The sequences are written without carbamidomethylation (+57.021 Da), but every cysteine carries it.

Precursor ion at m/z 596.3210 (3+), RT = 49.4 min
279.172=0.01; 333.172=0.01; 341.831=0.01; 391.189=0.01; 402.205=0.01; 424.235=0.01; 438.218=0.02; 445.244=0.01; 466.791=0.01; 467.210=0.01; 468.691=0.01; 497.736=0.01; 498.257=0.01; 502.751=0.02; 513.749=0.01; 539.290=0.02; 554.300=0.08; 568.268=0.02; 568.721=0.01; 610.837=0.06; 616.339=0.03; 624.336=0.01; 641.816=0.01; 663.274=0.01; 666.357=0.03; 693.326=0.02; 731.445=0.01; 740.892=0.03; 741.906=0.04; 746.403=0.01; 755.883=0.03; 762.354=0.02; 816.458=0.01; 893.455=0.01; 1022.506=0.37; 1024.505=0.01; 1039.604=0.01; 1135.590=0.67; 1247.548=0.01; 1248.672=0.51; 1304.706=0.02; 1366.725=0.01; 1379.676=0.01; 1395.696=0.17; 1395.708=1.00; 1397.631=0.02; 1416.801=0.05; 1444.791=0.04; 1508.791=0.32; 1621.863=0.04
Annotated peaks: 279.172 y2; 539.290 y4; 616.339 y10(2+); 893.455 b8; 1022.506 b9; 1135.590 b10; 1248.672 b11; 1395.708 b12; 1508.791 b13; 1621.863 b14; 762.354 b7-18; 502.751 b9-18(2+); 1444.791 b13-64
Proposed peptide: VDRGQHSLEIIM[Oxidation]LLF [high]
PTMs: oxidation on M12
Chemical formula: C80H131N21O23S
Calculated monoisotopic mass: 1785.9447 Da
Bonds covered: 8 of 14
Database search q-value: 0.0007
Neutral mass: 1785.941 Da

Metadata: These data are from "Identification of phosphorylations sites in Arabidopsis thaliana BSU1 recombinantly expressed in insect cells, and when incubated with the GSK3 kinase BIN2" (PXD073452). Sample: Arabidopsis thaliana. Proteins were proteolysed with chymotrypsin.